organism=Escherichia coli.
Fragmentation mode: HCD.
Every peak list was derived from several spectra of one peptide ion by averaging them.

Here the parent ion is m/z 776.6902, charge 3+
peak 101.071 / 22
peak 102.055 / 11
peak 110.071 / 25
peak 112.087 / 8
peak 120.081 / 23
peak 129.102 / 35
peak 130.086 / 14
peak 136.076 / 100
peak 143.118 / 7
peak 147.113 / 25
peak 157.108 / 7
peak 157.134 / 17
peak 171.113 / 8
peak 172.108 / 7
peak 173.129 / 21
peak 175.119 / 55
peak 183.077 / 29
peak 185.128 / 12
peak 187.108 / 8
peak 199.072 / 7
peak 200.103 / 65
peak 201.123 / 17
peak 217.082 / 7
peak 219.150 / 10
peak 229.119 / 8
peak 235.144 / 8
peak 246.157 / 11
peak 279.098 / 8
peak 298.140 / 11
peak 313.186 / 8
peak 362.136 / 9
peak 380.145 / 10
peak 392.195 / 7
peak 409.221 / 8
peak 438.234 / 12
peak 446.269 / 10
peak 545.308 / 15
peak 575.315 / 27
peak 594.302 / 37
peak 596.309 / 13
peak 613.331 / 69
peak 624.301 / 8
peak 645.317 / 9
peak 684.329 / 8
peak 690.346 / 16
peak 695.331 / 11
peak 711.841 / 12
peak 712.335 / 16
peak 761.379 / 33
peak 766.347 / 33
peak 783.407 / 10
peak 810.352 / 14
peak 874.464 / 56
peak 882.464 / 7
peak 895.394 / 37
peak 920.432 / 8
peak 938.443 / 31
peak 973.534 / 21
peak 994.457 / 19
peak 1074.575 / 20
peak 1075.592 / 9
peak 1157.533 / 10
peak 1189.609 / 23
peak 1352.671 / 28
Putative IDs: {"LQGEQGVVEC(cam)AYVEGDGQYAR": "very likely"}
Modifications: carbamidomethylation on C10
Matched intensity: 30%
Backbone bonds with an ion: 8 of 20
Taxon: Escherichia coli
Stretches of unproven order: L1-A11, G15-D16, G17-Q18
Fragment assignments: imm(Y) = 136.076 | y1 = 175.119 | y5 = 594.302 | y8 = 895.394 | y7 = 766.347 | imm(Q) = 101.071 | y9 = 994.457 | imm(E) = 102.055 | b7-NH3 = 695.331 | y2 = 246.157 | y10 = 1157.533 | y3 = 409.221 | imm(R-NH3) = 112.087 | y1-H2O = 157.108 | y3-NH3 = 392.195